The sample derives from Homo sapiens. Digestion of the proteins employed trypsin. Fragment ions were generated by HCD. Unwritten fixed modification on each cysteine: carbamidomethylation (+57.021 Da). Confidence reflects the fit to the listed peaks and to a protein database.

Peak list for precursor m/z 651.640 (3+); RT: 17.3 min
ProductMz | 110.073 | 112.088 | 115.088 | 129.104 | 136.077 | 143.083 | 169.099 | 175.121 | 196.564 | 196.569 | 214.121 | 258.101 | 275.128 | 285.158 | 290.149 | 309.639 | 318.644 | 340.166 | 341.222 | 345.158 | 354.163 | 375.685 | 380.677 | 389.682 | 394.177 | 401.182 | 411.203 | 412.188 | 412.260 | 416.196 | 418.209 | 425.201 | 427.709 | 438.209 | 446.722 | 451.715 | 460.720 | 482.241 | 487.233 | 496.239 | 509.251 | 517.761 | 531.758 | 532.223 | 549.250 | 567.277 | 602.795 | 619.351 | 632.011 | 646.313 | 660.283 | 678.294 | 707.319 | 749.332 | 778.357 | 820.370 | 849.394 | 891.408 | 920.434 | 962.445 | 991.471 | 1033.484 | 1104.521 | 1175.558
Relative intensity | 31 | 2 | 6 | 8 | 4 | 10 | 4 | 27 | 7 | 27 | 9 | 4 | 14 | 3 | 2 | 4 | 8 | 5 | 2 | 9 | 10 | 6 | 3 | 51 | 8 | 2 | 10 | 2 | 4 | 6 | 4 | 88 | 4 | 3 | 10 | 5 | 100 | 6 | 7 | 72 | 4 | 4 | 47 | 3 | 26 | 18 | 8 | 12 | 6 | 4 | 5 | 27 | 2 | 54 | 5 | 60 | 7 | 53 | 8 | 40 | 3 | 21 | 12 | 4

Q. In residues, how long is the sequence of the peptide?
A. 19 amino acid residues.

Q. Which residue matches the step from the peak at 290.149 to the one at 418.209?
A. A residue mass of 128.059, that of glutamine (Q), matches the observed gap of 128.060.

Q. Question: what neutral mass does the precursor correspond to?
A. 1951.898 Da. Working: subtract the proton mass 1.00728 from the m/z, then multiply by 3.

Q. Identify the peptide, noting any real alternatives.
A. HHHHSAAAAAAAAAEMQDR - 99%

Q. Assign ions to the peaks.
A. y1 (175.121), y2 (290.149), y3 (418.209), y5 (678.294), y6 (749.332), y7 (820.370), y8 (891.408), y9 (962.445), y10 (1033.484), y11 (1104.521), y12 (1175.558), b2 (275.128), b3 (412.188), b4 (549.250), b5 2+ (318.644), b6 (707.319), b6 2+ (354.163), b7 (778.357), b7 2+ (389.682), b8 (849.394), b8 2+ (425.201), b9 (920.434), b9 2+ (460.720), b10 (991.471), b10 2+ (496.239), b11 2+ (531.758), b12 2+ (567.277), b13 2+ (602.795), y3-NH3 (401.182), y4-NH3 (532.223), y5-H2O (660.283), b3-H2O (394.177), b5-H2O 2+ (309.639), b6-H2O 2+ (345.158), b7-H2O 2+ (380.677), b8-H2O 2+ (416.196), b9-H2O 2+ (451.715), b10-H2O 2+ (487.233), internal AA-CO (115.088), internal AA (143.083), internal AAA (214.121), internal AAAA (285.158), Imm-H (110.073), Imm-R-NH3 (112.088)

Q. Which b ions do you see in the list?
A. b2, b3, b4, b5, b6, b7, b8, b9, b10, b11, b12 and b13.

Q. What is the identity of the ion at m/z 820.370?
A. The signal at m/z 820.370 corresponds to y7, namely the last 7 residues (AAEMQDR), charge 1+.

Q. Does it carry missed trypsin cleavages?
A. Zero.